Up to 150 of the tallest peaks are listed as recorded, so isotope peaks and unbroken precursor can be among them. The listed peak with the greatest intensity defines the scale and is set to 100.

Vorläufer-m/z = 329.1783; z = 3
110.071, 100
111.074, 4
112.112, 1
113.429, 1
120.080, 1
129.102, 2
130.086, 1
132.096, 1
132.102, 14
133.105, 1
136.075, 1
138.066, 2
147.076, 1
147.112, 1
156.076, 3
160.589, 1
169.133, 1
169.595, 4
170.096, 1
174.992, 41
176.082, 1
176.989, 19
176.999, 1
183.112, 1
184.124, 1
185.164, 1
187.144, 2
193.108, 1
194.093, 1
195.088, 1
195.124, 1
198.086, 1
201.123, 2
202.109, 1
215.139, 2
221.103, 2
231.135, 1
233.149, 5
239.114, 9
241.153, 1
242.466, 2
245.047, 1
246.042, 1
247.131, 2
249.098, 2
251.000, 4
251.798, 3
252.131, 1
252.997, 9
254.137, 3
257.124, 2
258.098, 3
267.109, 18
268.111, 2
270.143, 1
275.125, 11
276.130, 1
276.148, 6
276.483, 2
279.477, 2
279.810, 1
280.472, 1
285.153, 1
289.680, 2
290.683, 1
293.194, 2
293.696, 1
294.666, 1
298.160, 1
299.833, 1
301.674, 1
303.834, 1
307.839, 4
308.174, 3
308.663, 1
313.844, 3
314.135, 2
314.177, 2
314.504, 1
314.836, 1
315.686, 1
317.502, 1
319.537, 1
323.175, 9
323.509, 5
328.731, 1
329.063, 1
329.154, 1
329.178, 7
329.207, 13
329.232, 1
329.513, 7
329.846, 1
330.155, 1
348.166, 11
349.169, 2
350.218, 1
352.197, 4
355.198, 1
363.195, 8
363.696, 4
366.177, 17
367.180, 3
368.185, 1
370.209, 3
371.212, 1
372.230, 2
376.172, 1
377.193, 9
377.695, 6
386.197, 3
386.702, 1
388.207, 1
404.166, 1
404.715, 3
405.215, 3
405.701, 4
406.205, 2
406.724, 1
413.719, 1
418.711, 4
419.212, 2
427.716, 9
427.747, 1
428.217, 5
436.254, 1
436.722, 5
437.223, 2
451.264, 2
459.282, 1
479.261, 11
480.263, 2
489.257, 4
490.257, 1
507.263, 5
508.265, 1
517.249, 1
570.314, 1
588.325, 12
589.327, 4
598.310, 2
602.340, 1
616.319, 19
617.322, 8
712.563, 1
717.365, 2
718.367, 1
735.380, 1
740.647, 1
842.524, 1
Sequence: HEVLHHTL [confident]
Monoisotopic mass: 984.5141 Da | Precursor error: -1.1 ppm | Bond coverage: 6 of 7 | From protein: eIF-2-alpha kinase GCN2 (EIF2AK4, Q9P2K8) | Observed mass: 984.513 Da | Residues the ladder does not order: H1-E2
Interpreted peaks:
ion	m/z
imm H	110.071
b5	616.319
b2	267.109
b3	366.177
y1	132.102
a5	588.325
b4	479.261
b3-H2O	348.166
int HH	275.125
b7(2+)	427.716
a2	239.114
prec-H2O(3+)	323.175
b6(2+)	377.193
b5 isotope	617.322
prec(3+)	329.178
prec(3+) isotope	329.513
b6(2+) isotope	377.695
b7(2+) isotope	428.217
y4	507.263
y2	233.149
prec-H2O(3+) isotope	323.509
y4-H2O	489.257
imm H isotope	111.074
y3-H2O	352.197
b7-H2O(2+)	418.711
a5 isotope	589.327
y3	370.209
b3 isotope	367.180
y4(2+)	254.137
b3-H2O isotope	349.169
a4	451.264
b7-H2O(2+) isotope	419.212
b4 isotope	480.263
y2-H2O	215.139
b2-H2O	249.098
b2 isotope	268.111
int HH-CO	247.131
b5-H2O	598.310
y1 isotope	133.105
int HHT	376.172
y4 isotope	508.265
y5-H2O	602.340
b5(2+)	308.663
int LHH	388.207
int VLH	350.218
int HH isotope	276.130
prec(3+) 2nd isotope	329.846
y3 isotope	371.212
b3 2nd isotope	368.185
y4-H2O isotope	490.257
y5-H2O(2+)	301.674

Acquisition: This sample is of Homo sapiens origin. Recorded for this sample: strain: LP-1; material: cell line MHC class I immunopeptides; extract: 50% acetonitrile C18 elution. Digestion: none; peptides measured without protease treatment. Tandem mass spectra were obtained on Q Exactive by means of HCD fragmentation.